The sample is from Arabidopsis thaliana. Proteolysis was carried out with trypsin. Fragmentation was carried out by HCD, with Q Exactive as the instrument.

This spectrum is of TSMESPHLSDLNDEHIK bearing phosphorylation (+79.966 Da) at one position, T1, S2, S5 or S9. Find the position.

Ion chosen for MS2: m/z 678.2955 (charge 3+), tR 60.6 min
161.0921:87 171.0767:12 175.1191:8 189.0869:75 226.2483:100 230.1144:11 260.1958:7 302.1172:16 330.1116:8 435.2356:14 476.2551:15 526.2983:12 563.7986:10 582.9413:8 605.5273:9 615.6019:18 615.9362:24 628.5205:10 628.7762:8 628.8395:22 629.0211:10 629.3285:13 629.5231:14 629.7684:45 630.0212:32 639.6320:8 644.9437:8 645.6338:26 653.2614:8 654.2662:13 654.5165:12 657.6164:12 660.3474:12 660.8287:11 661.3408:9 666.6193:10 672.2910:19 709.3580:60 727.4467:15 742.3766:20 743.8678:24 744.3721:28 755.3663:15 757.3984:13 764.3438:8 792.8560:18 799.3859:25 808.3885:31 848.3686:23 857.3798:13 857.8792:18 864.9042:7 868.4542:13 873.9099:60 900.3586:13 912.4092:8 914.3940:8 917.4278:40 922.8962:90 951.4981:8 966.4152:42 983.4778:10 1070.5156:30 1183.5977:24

S5, not S2, is consistent with b2 at 189.0869, y13++ at 792.8560 and y15++ at 922.8962. S5 accounts for b2 at 189.0869, y15++ at 922.8962 and y16++ at 966.4152, which T1 cannot do. The ions y12++ at 709.3580, y9 at 1070.5156 and y10 at 1183.5977 fit S5 and not S9. The modification sits at S5, so the peptide is TSMES(ph)PHLSDLNDEHIK.

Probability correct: 99%
Peaks accounted for: a2 = 161.0921 | b2-H2O = 171.0767 | b2 = 189.0869 | y2 = 260.1958 | b3-H2O = 302.1172 | internal-PHLS = 435.2356 | y4 = 526.2983 | y15+++ = 615.6019 | y15+++ 13C = 615.9362 | parent-H3PO4+++ = 645.6338 | y11++ = 660.8287 | parent-H2O+++ = 672.2910 | y12++ = 709.3580 | y13-H3PO4++ = 743.8678 | y13-H3PO4++ 13C = 744.3721 | y6 = 755.3663 | y13++ = 792.8560 | y14-H3PO4++ = 808.3885 | y14-H2O++ = 848.3686 | y14++ = 857.3798 | y14++ 13C = 857.8792 | y7 = 868.4542 | y15-H3PO4++ = 873.9099 | y15-NH3++ = 914.3940 | y16-H3PO4++ = 917.4278 | y15++ = 922.8962 | y16++ = 966.4152 | y8 = 983.4778 | y9 = 1070.5156 | y10 = 1183.5977